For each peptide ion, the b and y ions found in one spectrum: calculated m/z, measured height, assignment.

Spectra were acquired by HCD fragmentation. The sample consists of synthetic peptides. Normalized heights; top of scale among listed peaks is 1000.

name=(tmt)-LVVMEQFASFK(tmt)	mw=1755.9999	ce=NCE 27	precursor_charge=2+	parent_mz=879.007
M/Z	abundance	annotation
343.254	1000	b1+
442.323	1000	b2+
541.391	1000	b3+
376.276	500	y1+
610.376	500	y3+
801.474	500	b5+
//

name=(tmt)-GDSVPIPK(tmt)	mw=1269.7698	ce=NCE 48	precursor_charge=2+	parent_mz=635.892
M/Z	abundance	annotation
473.328	1000	y2+
402.219	830	b2+
489.251	760	b3+
588.319	350	b4+
376.276	230	y1+
685.372	100	b5+
287.192	80	b1+
683.465	40	y4+
798.456	30	b6+
586.413	20	y3+
//

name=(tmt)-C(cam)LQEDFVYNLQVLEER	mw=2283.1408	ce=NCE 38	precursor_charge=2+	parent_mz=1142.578
M/Z	abundance	annotation
390.201	1000	b1+
875.413	930	b5+
175.119	540	y1+
1022.481	500	b6+
304.162	470	y2+
631.344	440	b3+
503.285	420	b2+
1121.550	330	b7+
760.386	220	b4+
546.288	210	y4+
1409.742	210	y11+
1163.605	150	y9+
645.357	120	y5+
1284.613	120	b8+
433.204	110	y3+
1000.542	110	y8+
886.499	100	y7+
773.415	90	y6+
1524.769	80	y12+
//

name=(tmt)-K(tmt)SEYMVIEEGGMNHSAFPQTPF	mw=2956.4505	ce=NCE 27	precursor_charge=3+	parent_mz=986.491
M/Z	abundance	annotation
1185.087	1000	b17++
263.139	921	y2+
589.298	353	y5+
1111.553	274	b16++
364.187	255	y3+
598.841	216	b6++
1297.643	216	b19++
1348.167	177	b20++
784.426	157	b9++
655.383	137	b7++
719.904	137	b8++
1076.034	137	b15++
549.307	98	b5++
1032.518	98	b14++
963.989	78	b13++
736.366	59	y6+
483.787	39	b4++
841.447	39	b11++
1309.759	39	b7+
166.086	20	y1+
402.255	20	b3++
587.428	20	b1+
812.936	20	b10++
906.967	20	b12++
966.566	20	b4+
1196.675	20	b6+
//

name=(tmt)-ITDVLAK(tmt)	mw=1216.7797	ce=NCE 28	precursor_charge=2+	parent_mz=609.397
M/Z	abundance	annotation
559.329	1000	b3+
659.465	870	y4+
343.254	650	b1+
875.540	450	y6+
376.276	260	y1+
447.313	260	y2+
658.397	260	b4+
771.481	190	b5+
444.302	140	b2+
774.492	140	y5+
842.518	140	b6+
//

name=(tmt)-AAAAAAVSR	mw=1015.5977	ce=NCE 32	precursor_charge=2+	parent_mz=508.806
M/Z	abundance	annotation
656.393	1000	b6+
175.119	530	y1+
585.356	470	b5+
716.405	430	y8+
755.461	400	b7+
842.493	270	b8+
514.319	240	b4+
301.207	230	b1+
645.368	230	y7+
574.331	140	y6+
372.244	130	b2+
503.294	130	y5+
443.282	120	b3+
262.151	50	y2+
361.219	20	y3+
432.257	20	y4+
//

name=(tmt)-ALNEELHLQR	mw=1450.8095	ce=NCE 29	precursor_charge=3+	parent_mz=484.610
M/Z	abundance	annotation
553.320	1000	y4+
277.164	810	y4++
786.419	800	b5+
416.262	780	y3+
657.377	570	b4+
333.706	430	y5++
528.334	400	b3+
666.405	380	y5+
899.504	380	b6+
518.785	330	b7++
303.178	240	y2+
414.291	190	b2+
175.119	170	y1+
795.447	110	y6+
301.207	100	b1+
398.227	90	y6++
575.327	90	b8++
639.356	80	b9++
462.749	30	y7++
519.770	30	y8++
576.312	30	y9++
924.490	30	y7+
1038.533	10	y8+
//